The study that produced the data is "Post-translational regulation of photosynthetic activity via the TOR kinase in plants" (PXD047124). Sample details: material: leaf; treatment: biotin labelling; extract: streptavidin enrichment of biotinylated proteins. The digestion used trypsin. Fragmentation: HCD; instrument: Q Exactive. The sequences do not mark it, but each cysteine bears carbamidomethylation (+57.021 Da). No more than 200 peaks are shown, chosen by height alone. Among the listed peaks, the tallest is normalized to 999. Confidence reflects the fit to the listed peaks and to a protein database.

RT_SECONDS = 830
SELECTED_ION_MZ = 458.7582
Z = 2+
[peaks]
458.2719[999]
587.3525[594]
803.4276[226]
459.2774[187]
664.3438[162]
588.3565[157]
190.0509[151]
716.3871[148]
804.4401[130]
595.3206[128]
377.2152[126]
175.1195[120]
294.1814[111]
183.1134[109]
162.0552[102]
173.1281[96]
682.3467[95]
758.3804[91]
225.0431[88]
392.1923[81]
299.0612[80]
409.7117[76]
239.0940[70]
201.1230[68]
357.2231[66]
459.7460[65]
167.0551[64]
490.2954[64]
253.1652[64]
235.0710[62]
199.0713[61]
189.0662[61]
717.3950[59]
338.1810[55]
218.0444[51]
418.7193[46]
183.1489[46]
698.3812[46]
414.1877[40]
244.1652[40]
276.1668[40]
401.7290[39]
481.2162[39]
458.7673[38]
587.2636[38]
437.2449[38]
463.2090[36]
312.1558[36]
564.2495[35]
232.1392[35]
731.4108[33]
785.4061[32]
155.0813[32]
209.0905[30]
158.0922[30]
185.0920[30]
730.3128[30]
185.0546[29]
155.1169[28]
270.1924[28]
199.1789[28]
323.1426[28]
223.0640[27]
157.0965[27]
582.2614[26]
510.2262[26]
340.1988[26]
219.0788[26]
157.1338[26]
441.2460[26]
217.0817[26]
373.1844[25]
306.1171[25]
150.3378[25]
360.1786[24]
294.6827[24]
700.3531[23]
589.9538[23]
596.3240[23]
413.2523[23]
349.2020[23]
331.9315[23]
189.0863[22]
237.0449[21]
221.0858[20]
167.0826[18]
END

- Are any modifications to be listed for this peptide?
  No reportable modification.

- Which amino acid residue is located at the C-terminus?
  Residue: arginine (R).

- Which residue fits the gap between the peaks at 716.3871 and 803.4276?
  A difference of 87.0405 is observed; it matches serine (S), residue mass 87.0320.

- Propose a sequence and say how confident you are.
  LSEPITTR (prob. 0.99)

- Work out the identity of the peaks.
  y1-17	158.0922
a2	173.1281
y1	175.1195
b2-18	183.1134
b2	201.1230
y2	276.1668
y5^2+	294.1814
y5^2+ iso1	294.6827
b3-18	312.1558
y3	377.2152
y4	490.2954
y5	587.3525
y5 iso1	588.3565
y6-18	698.3812
y6	716.3871
y6 iso1	717.3950
y7	803.4276

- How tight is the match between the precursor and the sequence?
  Taking 458.7585 as the calculated m/z, the error equals -0.8 ppm.

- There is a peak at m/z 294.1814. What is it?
  m/z 294.1814 represents y5^2+, namely the last 5 residues (PITTR), charge 2+.

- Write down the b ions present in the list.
  b2.

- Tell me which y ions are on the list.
  y1, y2, y3, y4, y5, y6 and y7.